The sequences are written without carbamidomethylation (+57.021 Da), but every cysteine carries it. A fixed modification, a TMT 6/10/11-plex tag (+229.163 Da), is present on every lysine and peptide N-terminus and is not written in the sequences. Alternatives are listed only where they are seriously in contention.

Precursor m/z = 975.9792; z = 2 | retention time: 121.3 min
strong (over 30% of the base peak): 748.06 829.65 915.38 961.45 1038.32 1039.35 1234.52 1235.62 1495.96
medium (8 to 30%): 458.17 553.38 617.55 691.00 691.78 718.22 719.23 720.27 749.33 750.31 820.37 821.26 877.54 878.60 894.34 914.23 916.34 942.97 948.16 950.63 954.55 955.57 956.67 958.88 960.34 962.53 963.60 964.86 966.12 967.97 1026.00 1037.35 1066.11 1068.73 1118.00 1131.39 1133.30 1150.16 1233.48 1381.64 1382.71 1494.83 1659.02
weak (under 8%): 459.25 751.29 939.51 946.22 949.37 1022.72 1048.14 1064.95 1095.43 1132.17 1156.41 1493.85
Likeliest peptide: YLQDAGCPVFLYEF (prob. 0.65) or anything else (prob. 0.35)
Neutral mass: 1949.944 Da
Fragment matches: 458.17 is y3, 718.22 is y5, 914.23 is y7, 1131.39 is y9, 749.33 is b4, 820.37 is b5, 877.54 is b6, 1037.35 is b7, 1233.48 is b9, 1493.85 is b11

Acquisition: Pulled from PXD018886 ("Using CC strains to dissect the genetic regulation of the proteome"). The biological source of the sample is Mus musculus. Liver proteomes from male and female mice of 58 Collaborative Cross inbred strains were profiled to study genetic and sex regulation of protein abundance and map protein QTLs. Samples were multiplexed in twelve TMT11plex sets with a pooled reference channel, each fractionated before LC-MS/MS. Digest: trypsin. Fragment spectra were generated by CID and measured on Orbitrap Fusion Lumos. Fragment masses are of low resolution, good to about 0.5 m/z.